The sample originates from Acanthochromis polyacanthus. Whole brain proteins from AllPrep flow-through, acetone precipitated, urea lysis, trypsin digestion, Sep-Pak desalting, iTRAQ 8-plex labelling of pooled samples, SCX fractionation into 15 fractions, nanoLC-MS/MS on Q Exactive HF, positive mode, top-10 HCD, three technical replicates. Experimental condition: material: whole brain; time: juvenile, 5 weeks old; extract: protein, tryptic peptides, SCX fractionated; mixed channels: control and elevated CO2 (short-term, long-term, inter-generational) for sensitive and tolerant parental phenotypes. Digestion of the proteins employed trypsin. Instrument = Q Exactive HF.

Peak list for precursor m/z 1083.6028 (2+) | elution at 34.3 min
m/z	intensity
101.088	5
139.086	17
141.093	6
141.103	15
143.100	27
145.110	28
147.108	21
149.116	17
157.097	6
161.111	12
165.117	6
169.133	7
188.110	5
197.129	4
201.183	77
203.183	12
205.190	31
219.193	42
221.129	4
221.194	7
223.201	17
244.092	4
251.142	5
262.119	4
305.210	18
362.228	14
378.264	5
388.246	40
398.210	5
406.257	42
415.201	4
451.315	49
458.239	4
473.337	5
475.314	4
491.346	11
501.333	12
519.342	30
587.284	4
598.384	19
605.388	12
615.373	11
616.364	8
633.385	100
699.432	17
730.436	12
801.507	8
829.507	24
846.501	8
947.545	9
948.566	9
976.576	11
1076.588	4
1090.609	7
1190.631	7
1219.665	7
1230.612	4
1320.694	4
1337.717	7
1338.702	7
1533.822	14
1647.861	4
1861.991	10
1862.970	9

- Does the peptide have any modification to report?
  Yes, this peptide carries an iTRAQ 8-plex tag on the N-terminus and an iTRAQ 8-plex tag on K13.

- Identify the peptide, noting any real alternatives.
    (itraq8)-TLNPVFNETFTFK(itraq8)	0.99

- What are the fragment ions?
  169.133 (internal PV-CO), 197.129 (internal PV), 244.092 (internal NE), 262.119 (internal FN), 305.210 (intact tag), 378.264 (a1), 406.257 (b1), 451.315 (y1), 458.239 (internal NPVF), 491.346 (a2), 501.333 (b2-H2O), 519.342 (b2), 587.284 (internal PVFNE), 598.384 (y2), 605.388 (a3), 615.373 (b3-H2O), 616.364 (b3-NH3), 633.385 (b3), 699.432 (y3), 730.436 (b4), 801.507 (a5), 829.507 (b5), 846.501 (y4), 947.545 (y5), 976.576 (b6), 1076.588 (y6), 1090.609 (b7), 1190.631 (y7), 1219.665 (b8), 1320.694 (b9), 1533.822 (y10), 1647.861 (y11)

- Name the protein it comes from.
  Synaptotagmin IIa (A0A3Q1GQI1), residues 208 to 220; the same sequence is also encoded elsewhere (other genes: 1).

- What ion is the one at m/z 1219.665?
  At m/z 1219.665 the ion is b8, which denotes the first 8 residues (TLNPVFNE), charge 1+.

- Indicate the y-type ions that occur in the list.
  y1, y2, y3, y4, y5, y6, y7, y10 and y11.

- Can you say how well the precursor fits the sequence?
  theoretical_mz=1083.6064; error=-3.3 ppm.